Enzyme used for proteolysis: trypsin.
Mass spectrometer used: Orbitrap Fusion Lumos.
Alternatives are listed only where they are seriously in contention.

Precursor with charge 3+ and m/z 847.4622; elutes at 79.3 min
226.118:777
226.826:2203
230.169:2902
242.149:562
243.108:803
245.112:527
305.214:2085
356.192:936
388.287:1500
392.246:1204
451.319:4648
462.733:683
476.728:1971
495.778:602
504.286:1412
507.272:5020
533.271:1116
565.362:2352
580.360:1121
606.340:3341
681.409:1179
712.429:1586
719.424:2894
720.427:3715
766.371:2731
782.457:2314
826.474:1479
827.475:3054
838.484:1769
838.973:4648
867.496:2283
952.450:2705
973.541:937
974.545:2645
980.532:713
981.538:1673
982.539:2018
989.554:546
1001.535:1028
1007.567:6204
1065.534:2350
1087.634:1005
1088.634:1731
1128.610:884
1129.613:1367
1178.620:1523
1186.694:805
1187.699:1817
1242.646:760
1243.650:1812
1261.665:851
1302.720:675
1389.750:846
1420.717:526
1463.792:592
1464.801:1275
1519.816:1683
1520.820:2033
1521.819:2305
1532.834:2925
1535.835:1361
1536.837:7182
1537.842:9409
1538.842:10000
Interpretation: [TMTpro]-QM[Oxidation]ADWLIQNIPQTTEK[TMTpro] (almost certain, 99%)
Modifications: a TMTpro tag on the N-terminus, oxidation on M2 and a TMTpro tag on K16
Formula: C100[13C]14H184N24[15N]4O34S
Theoretical neutral mass: 2539.3602 Da
Explained intensity: 23%
Backbone bonds with an ion: 10 of 15
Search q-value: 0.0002
Residues whose order the peaks leave open: Q1-D4, Q8-N9, P11-Q12
Ions assigned: 1007.57 [y(6)]; 451.32 [y(1)]; 766.37 [b(4)]; 952.45 [b(5)]; 1065.53 [b(6)]; 782.46 [y(4)]; 305.21 [tag ion]; 1178.62 [b(7)]; 504.29 [y(6)^2]; 681.41 [y(3)]; 580.36 [y(2)]; 1001.54 [b(6)-64]; 356.19 [IQN internal]; 495.78 [y(6)-17^2]; 989.55 [y(6)-18]; 1420.72 [b(9)]